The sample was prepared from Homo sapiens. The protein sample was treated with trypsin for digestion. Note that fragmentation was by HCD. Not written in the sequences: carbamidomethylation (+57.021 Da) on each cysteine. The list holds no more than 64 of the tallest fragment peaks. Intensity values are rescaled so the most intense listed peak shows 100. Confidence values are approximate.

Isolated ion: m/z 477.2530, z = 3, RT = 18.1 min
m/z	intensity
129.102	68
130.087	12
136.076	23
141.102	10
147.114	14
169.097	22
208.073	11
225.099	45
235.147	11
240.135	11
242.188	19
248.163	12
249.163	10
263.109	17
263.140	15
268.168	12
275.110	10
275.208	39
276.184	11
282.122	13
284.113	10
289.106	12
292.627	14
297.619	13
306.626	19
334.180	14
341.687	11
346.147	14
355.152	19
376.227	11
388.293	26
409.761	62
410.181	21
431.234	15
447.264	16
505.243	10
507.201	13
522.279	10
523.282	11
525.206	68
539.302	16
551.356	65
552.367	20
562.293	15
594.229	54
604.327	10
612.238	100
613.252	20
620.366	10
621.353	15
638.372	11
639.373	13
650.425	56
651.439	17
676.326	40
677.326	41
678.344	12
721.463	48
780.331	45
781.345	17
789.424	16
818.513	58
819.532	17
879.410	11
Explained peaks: y1 (147.114), y2 (275.208), y3 (388.293), y4 (551.356), y4 2+ (276.184), y5 (650.425), y6 (721.463), y7 (818.513), y7 2+ (409.761), b2 (225.099), b3 (282.122), b4 (410.181), b5 (525.206), b5 2+ (263.109), b6 (612.238), b6 2+ (306.626), b7 2+ (355.152), b8 (780.331), b9 (879.410), y1-H2O (129.102), y1-NH3 (130.087), b5-H2O (507.201), b6-H2O (594.229), b6-H2O 2+ (297.619), b7-H2O 2+ (346.147), int PA-CO (141.102), int PA (169.097), int VY-CO (235.147), int LK (242.188), int VY (263.140), int PAV (268.168), int AVY (334.180), int VYL (376.227), int PAVY (431.234), int AVYL (447.264), imm(Y) (136.076)
Peptide matches:
1. SHGQDSPAVYLKK [99%]
Mods: none; Calculated monoisotopic mass: 1428.7361 Da; Mass error: +0.7 ppm; Matched intensity: 72%; Bond coverage: 11 of 12; Protein match: Thyroglobulin (TG, P01266); Position in protein: 1668-1680; Taxon: Homo sapiens; Observed mass: 1428.737 Da; Residues whose order the peaks leave open: S1-H2